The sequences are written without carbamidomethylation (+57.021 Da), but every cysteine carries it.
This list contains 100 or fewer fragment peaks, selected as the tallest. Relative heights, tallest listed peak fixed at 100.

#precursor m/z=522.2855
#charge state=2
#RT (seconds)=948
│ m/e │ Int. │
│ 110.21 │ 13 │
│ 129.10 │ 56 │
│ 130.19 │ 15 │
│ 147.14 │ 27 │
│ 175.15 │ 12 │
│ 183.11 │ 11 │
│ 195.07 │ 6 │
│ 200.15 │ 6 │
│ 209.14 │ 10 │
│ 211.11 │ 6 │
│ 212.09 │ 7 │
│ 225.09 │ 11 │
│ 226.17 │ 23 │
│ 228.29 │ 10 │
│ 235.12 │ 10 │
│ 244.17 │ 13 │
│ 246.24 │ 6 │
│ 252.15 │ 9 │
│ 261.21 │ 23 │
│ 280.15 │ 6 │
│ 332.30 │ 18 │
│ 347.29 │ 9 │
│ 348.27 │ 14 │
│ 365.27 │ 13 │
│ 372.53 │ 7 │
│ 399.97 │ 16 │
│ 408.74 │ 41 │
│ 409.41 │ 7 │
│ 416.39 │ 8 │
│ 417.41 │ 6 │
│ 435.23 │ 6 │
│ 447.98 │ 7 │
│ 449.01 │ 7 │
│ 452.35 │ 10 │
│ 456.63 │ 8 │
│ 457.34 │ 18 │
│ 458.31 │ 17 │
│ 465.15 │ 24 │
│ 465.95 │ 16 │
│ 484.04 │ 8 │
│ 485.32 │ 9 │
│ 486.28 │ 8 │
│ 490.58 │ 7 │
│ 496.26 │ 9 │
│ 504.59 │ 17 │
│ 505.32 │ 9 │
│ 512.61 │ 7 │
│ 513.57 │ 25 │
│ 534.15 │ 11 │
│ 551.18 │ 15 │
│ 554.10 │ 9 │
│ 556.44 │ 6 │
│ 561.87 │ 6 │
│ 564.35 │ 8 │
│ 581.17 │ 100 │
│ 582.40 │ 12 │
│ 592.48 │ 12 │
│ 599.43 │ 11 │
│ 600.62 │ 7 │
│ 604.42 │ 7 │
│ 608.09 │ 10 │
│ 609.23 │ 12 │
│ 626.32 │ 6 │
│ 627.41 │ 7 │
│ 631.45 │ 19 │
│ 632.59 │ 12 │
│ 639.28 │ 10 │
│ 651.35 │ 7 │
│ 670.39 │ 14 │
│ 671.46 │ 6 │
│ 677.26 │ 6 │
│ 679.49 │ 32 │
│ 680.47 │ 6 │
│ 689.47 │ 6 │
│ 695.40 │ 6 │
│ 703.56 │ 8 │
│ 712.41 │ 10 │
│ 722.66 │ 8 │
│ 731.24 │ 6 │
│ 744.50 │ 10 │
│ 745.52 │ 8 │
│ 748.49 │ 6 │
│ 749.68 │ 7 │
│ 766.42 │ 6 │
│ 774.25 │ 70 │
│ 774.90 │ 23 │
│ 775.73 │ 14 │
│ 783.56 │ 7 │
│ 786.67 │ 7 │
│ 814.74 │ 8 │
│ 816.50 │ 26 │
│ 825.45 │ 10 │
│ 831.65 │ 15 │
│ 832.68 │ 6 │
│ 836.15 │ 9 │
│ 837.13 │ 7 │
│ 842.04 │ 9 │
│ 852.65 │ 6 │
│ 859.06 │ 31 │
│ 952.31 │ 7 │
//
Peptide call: LNHSFLANK (near certain)
Modified residues: none
Elemental formula: C47H74N14O13
Precursor error: +0.4 ppm
Cleavages seen: 7 of 8
From protein: Porin-like protein BU359 (BU359, P57440)
Position in protein: 46-54
Precursor neutral mass: 1042.556 Da
Residues whose order the peaks leave open: L1-N2
Peaks accounted for: 110.21 (imm. H), 129.10 (y1-18), 147.14 (y1), 200.15 (a2), 211.11 (b2-17), 228.29 (b2), 244.17 (y2-17), 261.21 (y2), 332.30 (y3), 347.29 (b3-18), 348.27 (b3-17), 365.27 (b3), 408.74 (y7^2), 435.23 (b4-17), 452.35 (b4), 513.57 (precursor-18^2), 592.48 (y5), 599.43 (b5), 679.49 (y6), 680.47 (y6 M+1), 695.40 (b6-17), 712.41 (b6), 766.42 (b7-17), 783.56 (b7), 816.50 (y7)

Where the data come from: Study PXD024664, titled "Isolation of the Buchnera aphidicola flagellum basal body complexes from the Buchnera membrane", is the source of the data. The specimen is from Buchnera aphidicola str. APS (Acyrthosiphon pisum). Sample conditions: strain: APS (symbiont of Acyrthosiphon pisum); material: Buchnera cells isolated from pea aphids; host: Acyrthosiphon pisum line LSR1, 4th instar. For digestion, trypsin was used. Acquired on Orbitrap Fusion. Low-resolution MS/MS; allow 0.5 m/z on fragment masses.